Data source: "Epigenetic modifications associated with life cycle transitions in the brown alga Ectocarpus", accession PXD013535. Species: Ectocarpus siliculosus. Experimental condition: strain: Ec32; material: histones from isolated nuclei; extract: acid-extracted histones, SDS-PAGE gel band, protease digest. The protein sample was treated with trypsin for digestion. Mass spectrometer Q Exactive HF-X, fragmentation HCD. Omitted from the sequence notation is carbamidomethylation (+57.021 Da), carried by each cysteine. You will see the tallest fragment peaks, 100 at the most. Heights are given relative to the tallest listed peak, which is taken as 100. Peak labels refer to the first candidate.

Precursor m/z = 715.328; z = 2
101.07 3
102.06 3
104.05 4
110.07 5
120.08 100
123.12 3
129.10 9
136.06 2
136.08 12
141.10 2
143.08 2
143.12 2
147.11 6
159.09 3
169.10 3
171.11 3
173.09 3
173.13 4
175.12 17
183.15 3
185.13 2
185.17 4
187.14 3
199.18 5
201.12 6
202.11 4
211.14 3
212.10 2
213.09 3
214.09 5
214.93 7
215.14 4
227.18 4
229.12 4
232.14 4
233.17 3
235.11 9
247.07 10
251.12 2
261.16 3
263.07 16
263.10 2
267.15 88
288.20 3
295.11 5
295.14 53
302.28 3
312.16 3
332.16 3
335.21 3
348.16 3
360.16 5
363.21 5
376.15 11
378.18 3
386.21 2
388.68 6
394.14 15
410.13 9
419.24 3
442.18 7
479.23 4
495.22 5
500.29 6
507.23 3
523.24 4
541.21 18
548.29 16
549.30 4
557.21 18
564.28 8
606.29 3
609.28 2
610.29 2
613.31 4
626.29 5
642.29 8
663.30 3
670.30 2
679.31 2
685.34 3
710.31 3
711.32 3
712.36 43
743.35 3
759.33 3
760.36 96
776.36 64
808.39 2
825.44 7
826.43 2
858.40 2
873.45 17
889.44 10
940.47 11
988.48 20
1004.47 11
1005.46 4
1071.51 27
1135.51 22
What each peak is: 175.12 y1, 288.20 y2, 419.24 y3, 548.29 y4, 332.16 y5(2+), 760.36 y6, 873.45 y7, 988.48 y8, 1135.51 y9, 295.14 b2, 442.18 b3, 557.21 b4, 743.35 y6-NH3, 1071.51 y9-CH4SO, 378.18 b3-CH4SO, 606.29 b5-CH4SO, 267.15 a2, 183.15 internal-IP-CO, 201.12 internal-DI-CO, 211.14 internal-IP, 213.09 internal-PD, 229.12 internal-DI, 263.07 internal-M(ox)D, 295.11 internal-FM(ox), 410.13 internal-FM(ox)D, 102.06 immonium E, 104.05 immonium M, 120.08 immonium F
Leading candidate: FFM(ox)DIPDEMLR
Chance of being right: 0.98
Mods: oxidation on M3; Chemical formula: C64H96N14O19S2; Species: Ectocarpus siliculosus; Precursor neutral mass: 1428.641 Da; Order taken from the database: none